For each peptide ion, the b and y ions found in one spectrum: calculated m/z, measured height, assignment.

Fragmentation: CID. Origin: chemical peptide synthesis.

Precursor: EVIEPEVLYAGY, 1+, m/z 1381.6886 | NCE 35
471.245	2	b(4)
473.203	1	y(4)
568.298	9	b(5)
586.287	2	y(5)
685.356	4	y(6)
697.340	4	b(6)
796.409	21	b(7)
814.398	1	y(7)
909.493	36	b(8)
911.451	46	y(8)
1040.494	12	y(9)
1072.556	53	b(9)
1143.593	100	b(10)
1153.578	5	y(10)
1200.615	44	b(11)
1252.646	1	y(11)

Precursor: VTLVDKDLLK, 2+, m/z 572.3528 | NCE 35
201.123	6	b(2)
260.197	4	y(2)
308.705	1	y(5) 2+
314.207	5	b(3)
328.703	2	b(6) 2+
366.219	1	y(6) 2+
373.281	25	y(3)
386.216	1	b(7) 2+
413.276	5	b(4)
415.753	7	y(7) 2+
442.758	1	b(8) 2+
472.295	100	y(8) 2+
488.308	8	y(4)
499.300	1	b(9) 2+
528.303	21	b(5)
616.403	27	y(5)
656.398	3	b(6)
731.430	56	y(6)
771.425	31	b(7)
830.498	56	y(7)
884.509	11	b(8)
943.582	43	y(8)
997.593	23	b(9)
1044.630	4	y(9)

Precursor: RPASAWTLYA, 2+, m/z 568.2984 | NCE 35
242.137	1	b(5) 2+
253.118	14	y(2)
254.161	1	b(2)
325.198	1	b(3)
335.177	1	b(6) 2+
366.202	1	y(3)
385.701	1	b(7) 2+
412.230	1	b(4)
442.243	17	b(8) 2+
467.250	2	y(4)
483.267	1	b(5)
523.775	100	b(9) 2+
653.329	1	y(5)
669.347	4	b(6)
724.366	1	y(6)
770.394	4	b(7)
811.398	1	y(7)
882.436	1	y(8)
883.478	33	b(8)
979.488	1	y(9)
1046.542	1	b(9)

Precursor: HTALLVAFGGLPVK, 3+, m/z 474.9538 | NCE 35
147.113	2	y(1)
172.121	1	y(3) 2+
239.114	1	b(2)
246.181	2	y(2)
257.173	1	y(5) 2+
268.663	1	b(5) 2+
285.684	1	y(6) 2+
310.151	1	b(3)
318.197	19	b(6) 2+
343.234	16	y(3)
353.716	83	b(7) 2+
359.218	42	y(7) 2+
394.737	28	y(8) 2+
423.235	3	b(4)
427.250	58	b(8) 2+
444.271	7	y(9) 2+
455.761	41	b(9) 2+
456.318	31	y(4)
484.272	7	b(10) 2+
513.340	35	y(5)
536.319	21	b(5)
540.814	19	b(11) 2+
557.355	1	y(11) 2+
570.361	100	y(6)
589.340	5	b(12) 2+
592.874	1	y(12) 2+
635.388	48	b(6)
638.874	18	b(13) 2+
643.398	1	y(13) 2+
706.425	63	b(7)
717.429	45	y(7)
788.466	12	y(8)
853.493	1	b(8)
887.535	1	y(9)
910.515	1	b(9)
967.536	3	b(10)
1080.620	1	b(11)

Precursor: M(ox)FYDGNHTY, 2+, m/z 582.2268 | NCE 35
182.081	4	y(1)
283.129	7	y(2)
295.111	45	b(2)
296.130	4	y(5) 2+
420.188	8	y(3)
435.175	3	y(7) 2+
441.166	3	b(7) 2+
458.174	43	b(3)
491.690	45	b(8) 2+
508.709	1	y(8) 2+
534.231	4	y(4)
573.201	75	b(4)
591.252	22	y(5)
630.223	1	b(5)
706.279	62	y(6)
744.266	4	b(6)
869.342	100	y(7)
881.325	10	b(7)
982.372	4	b(8)
1016.411	6	y(8)

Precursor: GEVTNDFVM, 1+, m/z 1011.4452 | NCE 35
387.187	1	b(4)
396.195	1	y(3)
501.230	3	b(5)
511.222	1	y(4)
616.257	9	b(6)
625.265	2	y(5)
726.313	5	y(6)
763.326	25	b(7)
825.381	2	y(7)
862.394	100	b(8)

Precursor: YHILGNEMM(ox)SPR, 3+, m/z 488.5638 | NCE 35
175.119	1	y(1)
180.106	1	y(3) 2+
207.610	1	b(3) 2+
253.623	7	y(4) 2+
272.172	7	y(2)
292.663	1	b(5) 2+
301.130	5	b(2)
319.143	21	y(5) 2+
349.685	4	b(6) 2+
359.204	41	y(3)
383.665	6	y(6) 2+
414.206	27	b(7) 2+
414.214	27	b(3)
440.686	3	y(7) 2+
469.197	9	y(8) 2+
479.726	35	b(8) 2+
506.239	100	y(4)
525.739	4	y(9) 2+
527.298	9	b(4)
553.244	33	b(9) 2+
582.281	4	y(10) 2+
584.319	5	b(5)
596.760	18	b(10) 2+
637.280	29	y(5)
650.810	1	y(11) 2+
698.362	10	b(6)
766.322	3	y(6)
827.405	32	b(7)
880.365	1	y(7)
958.445	3	b(8)

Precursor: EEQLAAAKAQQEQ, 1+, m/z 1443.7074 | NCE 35
404.178	1	y(3)
500.235	1	b(4)
532.236	1	y(4)
571.272	5	b(5)
603.273	4	y(5)
642.309	14	b(6)
713.346	41	b(7)
731.368	58	y(6)
802.405	56	y(7)
841.441	9	b(8)
873.442	56	y(8)
912.479	79	b(9)
944.480	37	y(9)
1040.537	67	b(10)
1057.564	25	y(10)
1168.596	85	b(11)
1185.622	22	y(11)
1297.638	100	b(12)
1314.665	18	y(12)

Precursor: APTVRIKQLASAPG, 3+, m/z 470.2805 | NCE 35
169.097	1	b(2)
173.092	11	y(2)
244.129	1	y(3)
263.161	1	b(5) 2+
270.145	1	b(3)
319.703	1	b(6) 2+
331.161	1	y(4)
369.213	1	b(4)
383.750	1	b(7) 2+
386.222	1	y(8) 2+
402.198	1	y(5)
442.764	1	y(9) 2+
504.322	1	b(9) 2+
520.814	1	y(10) 2+
525.314	1	b(5)
539.840	2	b(10) 2+
570.348	1	y(11) 2+
583.356	3	b(11) 2+
618.875	100	b(12) 2+
620.872	4	y(12) 2+
638.398	1	b(6)
643.341	1	y(7)
667.401	1	b(13) 2+
669.399	1	y(13) 2+
766.493	1	b(7)
771.436	1	y(8)
894.552	1	b(8)
1078.673	1	b(10)
1165.705	1	b(11)